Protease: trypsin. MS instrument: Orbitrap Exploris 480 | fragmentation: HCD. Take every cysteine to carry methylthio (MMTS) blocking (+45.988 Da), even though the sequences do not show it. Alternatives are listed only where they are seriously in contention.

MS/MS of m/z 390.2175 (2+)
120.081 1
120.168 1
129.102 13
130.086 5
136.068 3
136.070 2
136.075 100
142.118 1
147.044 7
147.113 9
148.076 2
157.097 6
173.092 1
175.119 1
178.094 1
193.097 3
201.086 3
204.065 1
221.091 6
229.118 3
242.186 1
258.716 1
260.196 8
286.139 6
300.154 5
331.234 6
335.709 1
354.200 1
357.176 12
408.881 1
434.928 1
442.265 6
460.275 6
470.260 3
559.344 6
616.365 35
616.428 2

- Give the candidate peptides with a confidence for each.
  1. YGVEALK: very high

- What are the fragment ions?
  m/z 136.075: imm(Y)
m/z 616.365: y6
m/z 129.102: y1-H2O
m/z 357.176: GVEA internal
m/z 147.113: y1
m/z 260.196: y2
m/z 460.275: y4
m/z 286.139: GVE internal
m/z 157.097: GV internal
m/z 442.265: y4-H2O
m/z 331.234: y3
m/z 559.344: y5
m/z 221.091: b2
m/z 130.086: y1-NH3
m/z 300.154: VEA internal
m/z 201.086: EA internal
m/z 193.097: a2
m/z 229.118: VE internal
m/z 242.186: y2-H2O
m/z 173.092: EA-CO internal

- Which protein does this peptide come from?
  BTB domain-containing protein (AXG93_773s1250, A0A176WCP3), residues 309 to 315 (not unique: other genes encoding it, 1).

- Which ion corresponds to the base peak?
  m/z 136.075 = imm(Y); the immonium ion of tyrosine.